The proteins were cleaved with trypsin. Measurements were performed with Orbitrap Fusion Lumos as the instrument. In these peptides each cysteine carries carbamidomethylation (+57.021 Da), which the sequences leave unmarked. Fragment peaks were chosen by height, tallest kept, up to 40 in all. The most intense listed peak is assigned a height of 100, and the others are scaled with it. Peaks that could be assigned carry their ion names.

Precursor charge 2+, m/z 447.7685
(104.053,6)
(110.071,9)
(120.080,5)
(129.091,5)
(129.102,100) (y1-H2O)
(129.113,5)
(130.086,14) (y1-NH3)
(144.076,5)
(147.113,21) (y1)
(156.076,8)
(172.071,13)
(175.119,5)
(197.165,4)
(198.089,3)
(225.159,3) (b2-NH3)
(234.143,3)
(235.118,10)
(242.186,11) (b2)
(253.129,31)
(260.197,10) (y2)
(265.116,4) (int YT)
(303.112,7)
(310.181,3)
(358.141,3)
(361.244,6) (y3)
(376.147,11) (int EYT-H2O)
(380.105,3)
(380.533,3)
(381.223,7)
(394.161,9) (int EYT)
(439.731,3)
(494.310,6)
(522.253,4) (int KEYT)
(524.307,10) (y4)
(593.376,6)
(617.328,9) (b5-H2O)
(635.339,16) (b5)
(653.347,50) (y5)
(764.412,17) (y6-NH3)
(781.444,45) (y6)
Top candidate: LKEYTIK (almost certain, 99%)
Modified residues: none
Monoisotopic mass: 893.5222 Da
Error: +0.3 ppm
Explained intensity: 69%
Residues the ladder does not order: none